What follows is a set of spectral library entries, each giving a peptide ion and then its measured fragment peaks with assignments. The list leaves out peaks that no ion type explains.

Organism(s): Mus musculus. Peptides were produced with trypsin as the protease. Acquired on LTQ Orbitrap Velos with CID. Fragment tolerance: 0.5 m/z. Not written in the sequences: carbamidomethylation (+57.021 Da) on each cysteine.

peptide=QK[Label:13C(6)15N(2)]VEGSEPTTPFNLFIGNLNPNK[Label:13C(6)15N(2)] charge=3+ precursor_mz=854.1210
366.4 : 1283 y3
480.3 : 1520 y4
703.6 : 837 b13-H2O++
707.5 : 1548 y6
748.7 : 4245 y13++
764.5 : 9999 y7
765.6 : 2734 y7 isotope
769.2 : 2053 b14++
877.6 : 6113 y8
878.6 : 2247 y8 isotope
890.3 : 1802 b16-H2O++
898.1 : 1373 y16++
899.2 : 2964 b16++
1024.7 : 5820 y9
1025.7 : 2553 y9 isotope
1047.6 : 1424 b10-H2O
1048.6 : 1487 b10-NH3
1065.7 : 1246 b10
1066.8 : 954 b10 isotope
1098.3 : 2876 b20++
1137.8 : 1081 y10
1138.8 : 818 y10 isotope
Probability: 0.99

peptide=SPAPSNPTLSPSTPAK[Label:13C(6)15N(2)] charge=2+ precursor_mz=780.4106
323.3 : 1554 y3
537.2 : 1210 b6-NH3
554.3 : 1272 b6
608.4 : 4248 y6
609.4 : 1077 y6 isotope
653.0 : 9765 y13++
688.5 : 6987 y14++
695.5 : 3620 y7
696.5 : 953 y7 isotope
728.1 : 1225 y15-H2O++
737.1 : 1639 y15++
808.6 : 908 y8
935.5 : 1065 b10-NH3
952.6 : 1505 b10
1006.7 : 9999 y10
1007.7 : 4389 y10 isotope
1120.7 : 1849 y11
1121.7 : 948 y11 isotope
1207.8 : 882 y12
1304.8 : 3293 y13
1305.7 : 1462 y13 isotope
Probability: 0.99